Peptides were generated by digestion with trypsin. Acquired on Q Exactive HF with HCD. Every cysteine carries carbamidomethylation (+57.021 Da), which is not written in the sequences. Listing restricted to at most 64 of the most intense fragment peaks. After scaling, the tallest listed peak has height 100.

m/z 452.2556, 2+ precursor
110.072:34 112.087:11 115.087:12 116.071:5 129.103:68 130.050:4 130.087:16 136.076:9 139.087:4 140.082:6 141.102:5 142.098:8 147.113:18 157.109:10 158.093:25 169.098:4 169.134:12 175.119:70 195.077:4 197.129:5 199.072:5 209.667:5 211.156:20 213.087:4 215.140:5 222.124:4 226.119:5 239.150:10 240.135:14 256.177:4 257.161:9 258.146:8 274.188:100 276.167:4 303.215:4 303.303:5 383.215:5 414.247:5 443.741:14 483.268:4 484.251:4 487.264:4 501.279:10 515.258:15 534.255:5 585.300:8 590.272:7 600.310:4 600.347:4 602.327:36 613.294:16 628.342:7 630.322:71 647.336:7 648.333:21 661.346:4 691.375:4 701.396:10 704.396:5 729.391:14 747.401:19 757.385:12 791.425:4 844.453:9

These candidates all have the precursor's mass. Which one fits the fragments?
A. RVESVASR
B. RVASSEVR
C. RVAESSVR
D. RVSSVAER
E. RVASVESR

Best fit: B
Matched ions (b and y): 5 for A, 9 for B, 7 for C, 6 for D and 7 for E.

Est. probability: 0.99
Annotated peaks:
* 274.188 = y2
* 630.322 = b6
* 175.119 = y1
* 602.327 = a6
* 158.093 = y1-NH3
* 648.333 = y6
* 747.401 = y7
* 613.294 = b6-NH3
* 240.135 = int VAS-H2O
* 443.741 = precursor-NH3 2+
* 729.391 = b7
* 112.087 = imm R-NH3
* 239.150 = b2-NH3
* 701.396 = a7
* 157.109 = y1-H2O
* 501.279 = b5
* 257.161 = y2-NH3
* 258.146 = int VAS
* 414.247 = b4
* 483.268 = b5-H2O
* 256.177 = b2
* 484.251 = b5-NH3